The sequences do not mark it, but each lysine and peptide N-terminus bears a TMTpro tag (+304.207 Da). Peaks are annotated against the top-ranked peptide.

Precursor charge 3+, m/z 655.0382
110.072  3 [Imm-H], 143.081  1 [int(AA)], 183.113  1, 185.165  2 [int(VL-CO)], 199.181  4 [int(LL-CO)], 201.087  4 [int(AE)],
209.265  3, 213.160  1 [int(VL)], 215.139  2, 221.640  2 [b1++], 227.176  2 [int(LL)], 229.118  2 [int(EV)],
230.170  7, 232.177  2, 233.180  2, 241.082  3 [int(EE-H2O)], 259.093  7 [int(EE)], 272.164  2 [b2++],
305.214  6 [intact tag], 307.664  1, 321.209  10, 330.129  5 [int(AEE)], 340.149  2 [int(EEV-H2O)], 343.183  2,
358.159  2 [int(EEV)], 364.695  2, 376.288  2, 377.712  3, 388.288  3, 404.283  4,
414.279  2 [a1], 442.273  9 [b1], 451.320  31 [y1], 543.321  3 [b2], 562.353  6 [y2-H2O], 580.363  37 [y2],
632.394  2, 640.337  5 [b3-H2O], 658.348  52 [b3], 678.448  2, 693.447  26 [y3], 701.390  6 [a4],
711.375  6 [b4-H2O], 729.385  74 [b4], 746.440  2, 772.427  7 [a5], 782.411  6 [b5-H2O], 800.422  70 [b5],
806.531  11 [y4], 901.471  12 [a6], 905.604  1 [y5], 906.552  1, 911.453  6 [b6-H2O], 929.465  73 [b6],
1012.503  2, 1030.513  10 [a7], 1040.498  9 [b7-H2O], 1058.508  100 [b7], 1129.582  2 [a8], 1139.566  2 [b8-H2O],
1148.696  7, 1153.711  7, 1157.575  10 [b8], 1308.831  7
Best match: HTDAAEEVLLEK, very high, 99%
Elemental formula: C74[13C]14H145N17[15N]4O28
Monoisotopic mass: 1962.0919 Da
Share of listed intensity explained: 90%
Cleavages seen: 11 of 11
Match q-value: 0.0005
Species: Homo sapiens
Measured neutral mass: 1962.093 Da

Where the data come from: The sample originates from Homo sapiens. Digestion of the proteins employed trypsin. For these measurements the instrument was Q Exactive HF-X. Charge deconvolution was applied to those fragments whose charge was readable.